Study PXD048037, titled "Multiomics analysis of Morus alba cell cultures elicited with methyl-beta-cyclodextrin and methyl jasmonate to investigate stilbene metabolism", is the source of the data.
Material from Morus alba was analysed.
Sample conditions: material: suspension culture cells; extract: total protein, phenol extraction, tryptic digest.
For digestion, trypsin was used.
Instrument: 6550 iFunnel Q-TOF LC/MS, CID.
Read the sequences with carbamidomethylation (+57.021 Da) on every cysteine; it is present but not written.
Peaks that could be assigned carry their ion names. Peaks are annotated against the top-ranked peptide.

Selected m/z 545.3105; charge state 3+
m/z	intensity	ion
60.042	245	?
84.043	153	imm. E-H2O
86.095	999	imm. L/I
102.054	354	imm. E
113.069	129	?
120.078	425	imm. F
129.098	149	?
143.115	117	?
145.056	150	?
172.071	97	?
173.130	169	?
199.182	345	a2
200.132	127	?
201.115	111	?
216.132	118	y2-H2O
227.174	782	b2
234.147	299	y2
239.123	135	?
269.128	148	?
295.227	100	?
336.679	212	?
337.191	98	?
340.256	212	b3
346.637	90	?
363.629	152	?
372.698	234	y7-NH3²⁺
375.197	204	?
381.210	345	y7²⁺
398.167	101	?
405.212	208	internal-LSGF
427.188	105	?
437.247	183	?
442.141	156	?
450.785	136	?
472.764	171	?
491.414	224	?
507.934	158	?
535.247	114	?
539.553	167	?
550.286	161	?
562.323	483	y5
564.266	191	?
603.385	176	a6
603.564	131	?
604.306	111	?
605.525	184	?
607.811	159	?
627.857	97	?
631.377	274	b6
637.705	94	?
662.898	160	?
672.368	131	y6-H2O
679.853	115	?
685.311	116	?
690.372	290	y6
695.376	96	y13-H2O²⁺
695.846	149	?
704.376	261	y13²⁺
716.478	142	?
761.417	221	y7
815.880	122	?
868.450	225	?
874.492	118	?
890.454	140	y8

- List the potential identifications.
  {"LLLSGFLEAQSLQSK": "99%"}

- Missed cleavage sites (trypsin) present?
  No.

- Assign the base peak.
  m/z 86.095 = imm. L/I; the immonium ion of leucine or isoleucine.

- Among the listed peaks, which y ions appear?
  y2, y5, y6, y7, y8 and y13.

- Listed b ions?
  b2, b3 and b6.